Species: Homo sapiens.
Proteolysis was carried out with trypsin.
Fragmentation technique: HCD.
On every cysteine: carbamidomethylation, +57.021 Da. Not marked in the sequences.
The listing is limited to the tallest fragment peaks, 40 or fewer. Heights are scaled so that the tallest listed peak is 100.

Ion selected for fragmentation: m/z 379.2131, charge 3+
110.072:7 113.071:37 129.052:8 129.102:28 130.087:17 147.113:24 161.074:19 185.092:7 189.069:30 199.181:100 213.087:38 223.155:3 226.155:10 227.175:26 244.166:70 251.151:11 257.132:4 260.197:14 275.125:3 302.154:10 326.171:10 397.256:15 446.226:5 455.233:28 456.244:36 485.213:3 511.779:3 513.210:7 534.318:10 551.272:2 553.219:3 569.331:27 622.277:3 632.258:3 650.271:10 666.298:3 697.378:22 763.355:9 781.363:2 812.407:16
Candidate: ILPN[Deamidated]YHHLK
P(correct): 0.99
Competing matches: none
Modified residues: deamidation on N4; Elemental formula: C54H82N14O13; Calculated monoisotopic mass: 1134.6186 Da; Bond coverage: 8 of 8; Protein match: Dynactin subunit 6 (DCTN6, O00399); Organism: Homo sapiens; Measured neutral mass: 1134.617 Da; Order taken from the database: none
Ion assignments: a2 at 199.181 | internal PN[Deamidated] at 213.087 | y7 2+ at 455.233 | y1-H2O at 129.102 | b2 at 227.175 | y1 at 147.113 | y5 at 697.378 | y1-NH3 at 130.087 | y6 at 812.407 | y3 at 397.256 | y2 at 260.197 | internal HL at 251.151 | internal LPN[Deamidated] at 326.171 | y4 at 534.318 | internal PN[Deamidated]YHH at 650.271 | internal PN[Deamidated]YHHL at 763.355 | internal PN[Deamidated]-CO at 185.092 | imm(H) at 110.072 | internal PN[Deamidated]YH at 513.210 | internal HH at 275.125 | internal N[Deamidated]YHH at 553.219 | y8 2+ at 511.779 | internal HL-CO at 223.155 | internal YHHL at 551.272